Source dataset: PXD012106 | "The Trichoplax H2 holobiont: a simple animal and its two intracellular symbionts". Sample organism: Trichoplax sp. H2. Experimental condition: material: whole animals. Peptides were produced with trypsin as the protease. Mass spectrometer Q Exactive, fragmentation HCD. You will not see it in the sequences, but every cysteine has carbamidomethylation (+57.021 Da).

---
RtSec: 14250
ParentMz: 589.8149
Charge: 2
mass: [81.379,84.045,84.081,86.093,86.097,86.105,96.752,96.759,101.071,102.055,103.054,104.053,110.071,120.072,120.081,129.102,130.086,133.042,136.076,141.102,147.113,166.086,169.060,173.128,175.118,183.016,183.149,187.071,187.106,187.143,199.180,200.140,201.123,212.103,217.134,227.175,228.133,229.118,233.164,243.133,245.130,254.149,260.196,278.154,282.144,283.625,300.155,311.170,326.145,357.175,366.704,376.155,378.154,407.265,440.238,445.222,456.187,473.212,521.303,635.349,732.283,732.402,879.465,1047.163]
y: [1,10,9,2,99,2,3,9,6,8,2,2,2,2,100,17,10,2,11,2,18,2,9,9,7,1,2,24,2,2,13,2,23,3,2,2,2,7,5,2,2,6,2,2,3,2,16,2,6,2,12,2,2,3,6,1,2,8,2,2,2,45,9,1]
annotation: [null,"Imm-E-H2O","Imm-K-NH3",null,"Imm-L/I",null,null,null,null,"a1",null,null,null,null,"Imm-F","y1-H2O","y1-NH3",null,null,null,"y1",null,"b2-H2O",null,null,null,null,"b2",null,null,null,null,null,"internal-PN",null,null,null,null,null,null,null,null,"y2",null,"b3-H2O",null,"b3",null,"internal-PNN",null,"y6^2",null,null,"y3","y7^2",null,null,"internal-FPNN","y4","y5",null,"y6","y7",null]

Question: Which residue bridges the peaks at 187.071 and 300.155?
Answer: The distance between the peaks is 113.084, which fits the residue mass of leucine or isoleucine (L/I), 113.084.

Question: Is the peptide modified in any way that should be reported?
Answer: No reportable modification.

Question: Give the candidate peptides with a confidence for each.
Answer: EGLFPNNFIK (prob. 0.99)

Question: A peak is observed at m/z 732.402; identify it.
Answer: The m/z 732.402 peak is y6, meaning the last 6 residues (PNNFIK), charge 1+.